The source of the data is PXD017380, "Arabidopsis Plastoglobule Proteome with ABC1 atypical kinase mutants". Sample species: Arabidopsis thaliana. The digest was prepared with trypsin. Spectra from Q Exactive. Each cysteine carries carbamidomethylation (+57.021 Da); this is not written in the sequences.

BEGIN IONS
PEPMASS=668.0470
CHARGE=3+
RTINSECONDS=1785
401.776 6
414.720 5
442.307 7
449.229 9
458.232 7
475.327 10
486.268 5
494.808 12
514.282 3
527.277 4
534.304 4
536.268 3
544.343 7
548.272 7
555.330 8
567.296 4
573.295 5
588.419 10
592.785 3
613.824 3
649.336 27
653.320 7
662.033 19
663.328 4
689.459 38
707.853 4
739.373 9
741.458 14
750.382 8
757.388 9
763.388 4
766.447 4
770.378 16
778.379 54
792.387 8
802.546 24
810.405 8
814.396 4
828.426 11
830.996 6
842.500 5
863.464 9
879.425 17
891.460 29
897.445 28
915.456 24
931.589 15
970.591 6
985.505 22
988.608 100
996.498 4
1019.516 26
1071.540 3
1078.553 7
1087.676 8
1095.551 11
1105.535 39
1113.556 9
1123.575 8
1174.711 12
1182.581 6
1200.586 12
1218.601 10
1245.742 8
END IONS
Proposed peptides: {"ENVKNTAASVGEITLKVTK": 0.99}
Modifications: none | Elemental formula: C86H152N24O30 | Calculated monoisotopic mass: 2001.1106 Da | Error: +4.3 ppm | Bond coverage: 10 of 18 | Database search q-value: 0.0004 | Protein: Oxygen-evolving enhancer protein 1-1, chloroplastic (PSBO1, P23321) | Observed mass: 2001.119 Da | Residues whose order the peaks leave open: E1-K4, N5-A7, K16-K19
Peak annotations: y7 2+ = 401.776 | b8 2+ = 414.720 | internal TLKV = 442.307 | b9-H2O 2+ = 449.229 | b9 2+ = 458.232 | y4 = 475.327 | y9 2+ = 494.808 | b11-H2O 2+ = 527.277 | y10 2+ = 544.343 | b5-H2O = 567.296 | y5 = 588.419 | y6 = 689.459 | b7-H2O = 739.373 | b7 = 757.388 | y15 2+ = 766.447 | y7 = 802.546 | b8-H2O = 810.405 | b8 = 828.426 | b9-H2O = 897.445 | b9 = 915.456 | y8 = 931.589 | y9-H2O = 970.591 | y9 = 988.608 | b11 = 1071.540 | y10 = 1087.676 | y11 = 1174.711 | b12-H2O = 1182.581 | b12 = 1200.586 | y12 = 1245.742
Probable co-eluting peptide: RLTYDEIQSKTYMEVK, charge 3, m/z 668.68; its peaks: b4 = 534.304 | b5 = 649.336 | y6 = 770.378 | b6 = 778.379 | b7 = 891.460 | y8 = 985.505 | b8 = 1019.516